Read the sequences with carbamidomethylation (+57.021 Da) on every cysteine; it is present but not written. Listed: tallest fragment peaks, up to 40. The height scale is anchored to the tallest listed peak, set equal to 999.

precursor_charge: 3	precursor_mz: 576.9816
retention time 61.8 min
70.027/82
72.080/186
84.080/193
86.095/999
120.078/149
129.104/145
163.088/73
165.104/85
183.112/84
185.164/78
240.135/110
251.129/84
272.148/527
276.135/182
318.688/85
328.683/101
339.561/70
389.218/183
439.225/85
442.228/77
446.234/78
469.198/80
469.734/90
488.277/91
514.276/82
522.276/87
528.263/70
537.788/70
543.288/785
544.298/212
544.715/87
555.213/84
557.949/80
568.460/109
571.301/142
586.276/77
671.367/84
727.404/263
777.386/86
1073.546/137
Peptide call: FQLVEKDGGVIPEAAR (0.90)
Modified residues: none | Chemical formula: C77H125N21O24 | Monoisotopic mass: 1727.9206 Da | Mass error: +1.3 ppm | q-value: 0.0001 | Source protein: Membrane protein (aniA, I3R6M2) | Taxon: Haloferax mediterranei
Annotation:
70.027/82 unassigned
72.080/186 Imm-V
84.080/193 Imm-K-NH3
86.095/999 Imm-L/I
120.078/149 Imm-F
129.104/145 unassigned
163.088/73 unassigned
165.104/85 unassigned
183.112/84 unassigned
185.164/78 unassigned
240.135/110 unassigned
251.129/84 unassigned
272.148/527 y5++
276.135/182 b2
318.688/85 unassigned
328.683/101 unassigned
339.561/70 unassigned
389.218/183 b3
439.225/85 unassigned
442.228/77 unassigned
446.234/78 y4
469.198/80 unassigned
469.734/90 unassigned
488.277/91 unassigned
514.276/82 unassigned
522.276/87 unassigned
528.263/70 unassigned
537.788/70 unassigned
543.288/785 y5
544.298/212 unassigned
544.715/87 unassigned
555.213/84 unassigned
557.949/80 unassigned
568.460/109 unassigned
571.301/142 precursor-NH3+++
586.276/77 unassigned
671.367/84 unassigned
727.404/263 y14++
777.386/86 unassigned
1073.546/137 b10

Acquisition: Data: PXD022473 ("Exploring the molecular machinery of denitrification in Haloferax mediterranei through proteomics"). The sample is from Haloferax mediterranei ATCC 33500. Experimental condition: strain: R-4 (ATCC 33500); material: membrane fraction (detergent micelles); genotype: wild type; treatment: anaerobic with 50 mM nitrate (denitrifying); time: 6 days anaerobic incubation; medium: 20% salt water with 0.5% yeast extract; extract: Triton X-100 solubilised membrane proteins; method: reversed-phase peptide LC, positive ESI QTOF, Auto MS/MS. Enzyme: trypsin. Ion dissociation was performed by CID.